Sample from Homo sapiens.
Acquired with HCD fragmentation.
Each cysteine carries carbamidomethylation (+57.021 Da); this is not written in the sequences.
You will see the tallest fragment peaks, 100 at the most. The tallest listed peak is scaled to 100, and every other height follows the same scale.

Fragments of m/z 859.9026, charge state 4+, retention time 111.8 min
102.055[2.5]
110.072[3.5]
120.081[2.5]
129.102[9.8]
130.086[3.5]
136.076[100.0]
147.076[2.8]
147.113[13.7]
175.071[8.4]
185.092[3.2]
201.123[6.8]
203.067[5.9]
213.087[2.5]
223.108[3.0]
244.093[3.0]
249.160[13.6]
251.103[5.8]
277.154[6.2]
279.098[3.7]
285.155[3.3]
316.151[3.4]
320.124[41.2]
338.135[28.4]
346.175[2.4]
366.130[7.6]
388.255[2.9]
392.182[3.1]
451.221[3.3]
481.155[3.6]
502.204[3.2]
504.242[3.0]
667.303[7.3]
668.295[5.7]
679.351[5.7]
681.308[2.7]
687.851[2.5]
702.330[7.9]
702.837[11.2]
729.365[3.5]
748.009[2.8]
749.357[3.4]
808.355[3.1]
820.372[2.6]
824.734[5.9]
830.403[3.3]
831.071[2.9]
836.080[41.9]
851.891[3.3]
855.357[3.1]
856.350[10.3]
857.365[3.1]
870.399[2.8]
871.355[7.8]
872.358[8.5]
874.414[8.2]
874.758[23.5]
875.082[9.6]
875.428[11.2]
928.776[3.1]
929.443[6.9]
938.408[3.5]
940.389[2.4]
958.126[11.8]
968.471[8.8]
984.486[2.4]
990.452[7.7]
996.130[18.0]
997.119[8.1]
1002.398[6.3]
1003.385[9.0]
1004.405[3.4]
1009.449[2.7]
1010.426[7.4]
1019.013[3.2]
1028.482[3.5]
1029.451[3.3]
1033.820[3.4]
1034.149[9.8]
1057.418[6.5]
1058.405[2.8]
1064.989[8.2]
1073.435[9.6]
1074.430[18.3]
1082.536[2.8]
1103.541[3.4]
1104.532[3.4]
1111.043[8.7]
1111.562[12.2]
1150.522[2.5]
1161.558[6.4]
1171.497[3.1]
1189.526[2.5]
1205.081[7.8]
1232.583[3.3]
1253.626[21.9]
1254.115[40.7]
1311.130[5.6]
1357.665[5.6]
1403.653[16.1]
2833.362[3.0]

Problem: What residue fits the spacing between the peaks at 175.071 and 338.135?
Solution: A residue mass of 163.063, that of tyrosine (Y), matches the observed gap of 163.064.

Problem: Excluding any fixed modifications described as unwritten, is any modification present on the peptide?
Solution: None to report.

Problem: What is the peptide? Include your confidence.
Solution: SSYIDSYDPSTGEVYCRVPNSGKDEIEAAVK
Estimated confidence: very high

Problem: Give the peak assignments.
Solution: y1 at 147.113 | y4 at 388.255 | y13^2 at 679.351 | y17^2 at 968.471 | y19^2 at 1082.536 | y20^2 at 1111.043 | y21^2 at 1161.558 | y22^2 at 1205.081 | y23^2 at 1253.626 | y23^3 at 836.080 | y24^2 at 1311.130 | y24^3 at 874.414 | y25^3 at 928.776 | y27^3 at 996.130 | y28^3 at 1033.820 | b2 at 175.071 | b3 at 338.135 | b4 at 451.221 | b21^2 at 1189.526 | y1-H2O at 129.102 | y1-NH3 at 130.086 | b3-H2O at 320.124 | a2 at 147.076 | internal PS at 185.092 | internal DS at 203.067 | internal DP at 213.087 | internal SY-CO at 223.108 | internal YI-CO at 249.160 | internal SY at 251.103 | internal YI at 277.154 | internal YD at 279.098 | internal IDS at 316.151 | internal DSY at 366.130 | internal YID at 392.182 | internal DSYD at 481.155 | Imm-E at 102.055 | Imm-Y at 136.076 | y28^3 iso1 at 1034.149

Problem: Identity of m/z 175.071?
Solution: You are looking at b2 at m/z 175.071, which corresponds to the first 2 residues (SS), charge 1+.

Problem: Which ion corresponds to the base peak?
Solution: The peak at m/z 136.076 is Imm-Y: the immonium ion of tyrosine.

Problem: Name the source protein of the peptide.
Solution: 2-aminomuconic semialdehyde dehydrogenase (ALDH8A1, Q9H2A2), residues 22 to 52.